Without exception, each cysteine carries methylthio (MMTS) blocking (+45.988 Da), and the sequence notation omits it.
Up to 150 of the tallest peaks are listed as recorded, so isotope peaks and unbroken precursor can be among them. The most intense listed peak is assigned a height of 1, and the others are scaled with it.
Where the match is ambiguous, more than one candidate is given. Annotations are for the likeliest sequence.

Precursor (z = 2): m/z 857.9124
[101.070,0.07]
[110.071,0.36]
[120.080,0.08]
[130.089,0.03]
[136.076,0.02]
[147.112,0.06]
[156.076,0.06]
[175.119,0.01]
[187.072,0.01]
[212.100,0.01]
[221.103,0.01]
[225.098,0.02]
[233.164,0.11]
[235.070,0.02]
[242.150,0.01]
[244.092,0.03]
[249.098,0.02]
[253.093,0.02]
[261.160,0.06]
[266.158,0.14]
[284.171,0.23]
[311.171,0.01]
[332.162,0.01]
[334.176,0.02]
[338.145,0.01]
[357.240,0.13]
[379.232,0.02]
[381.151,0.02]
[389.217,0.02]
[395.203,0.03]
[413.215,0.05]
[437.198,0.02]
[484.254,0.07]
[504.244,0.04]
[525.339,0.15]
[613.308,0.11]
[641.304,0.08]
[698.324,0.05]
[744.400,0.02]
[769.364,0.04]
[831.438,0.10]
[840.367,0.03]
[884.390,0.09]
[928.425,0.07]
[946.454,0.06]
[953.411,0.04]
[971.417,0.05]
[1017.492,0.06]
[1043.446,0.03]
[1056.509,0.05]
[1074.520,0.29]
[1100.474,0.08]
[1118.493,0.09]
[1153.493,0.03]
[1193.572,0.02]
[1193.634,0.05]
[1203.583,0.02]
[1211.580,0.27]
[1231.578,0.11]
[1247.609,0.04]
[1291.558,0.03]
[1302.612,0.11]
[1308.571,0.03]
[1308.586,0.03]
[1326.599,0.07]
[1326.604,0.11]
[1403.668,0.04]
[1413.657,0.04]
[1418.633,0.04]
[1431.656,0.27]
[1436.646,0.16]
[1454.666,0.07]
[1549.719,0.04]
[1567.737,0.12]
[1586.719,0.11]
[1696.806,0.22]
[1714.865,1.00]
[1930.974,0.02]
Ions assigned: 110.071 (Imm-H), 1074.520 (y(10)), 1431.656 (b(13)), 1211.580 (y(11)), 284.171 (y(2)), 1436.646 (y(13)-18), 266.158 (y(2)-18), 1567.737 (y(14)), 233.164 (a(2)), 1326.604 (y(12)), 1231.578 (b(11)), 613.308 (a(5)), 1302.612 (b(12)), 831.438 (y(7)), 1118.493 (b(10)), 884.390 (b(8)), 641.304 (b(5)), 1100.474 (b(10)-18), 120.080 (Imm-F), 101.070 (Imm-Q), 484.254 (y(4)), 1454.666 (y(13)), 946.454 (y(8)), 1017.492 (y(9)), 261.160 (b(2)), 147.112 (y(1)), 971.417 (b(9)), 698.324 (b(6)), 413.215 (y(3)), 1056.509 (y(10)-18), 1413.657 (b(13)-18), 504.244 (b(4)), 769.364 (b(7)), 953.411 (b(9)-18), 395.203 (y(3)-18), 1308.586 (y(12)-18), 244.092 (int(QD)), 130.089 (y(1)-17), 1203.583 (a(11)), 1193.572 (y(11)-18), 381.151 (int(QDH)), 744.400 (y(6)), 225.098 (int(DH-28)), 253.093 (int(DH)), 389.217 (b(3)), 242.150 (int(LQ)), 338.145 (int(AEH)), 187.072 (int(AD))
Peptide call: FLQDHGADSFLAEHK (almost certain)
Elemental formula: C77H111N21O24; Theoretical neutral mass: 1713.8111 Da; Error: -0.5 ppm; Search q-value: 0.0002; Measured neutral mass: 1713.810 Da; Order taken from the database: none

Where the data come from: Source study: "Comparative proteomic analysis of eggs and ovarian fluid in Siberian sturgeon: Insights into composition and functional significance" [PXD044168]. The sample material stems from Acipenser baerii. Proteins were subjected to digestion with trypsin. The experiment used Orbitrap Exploris 480 as its mass spectrometer.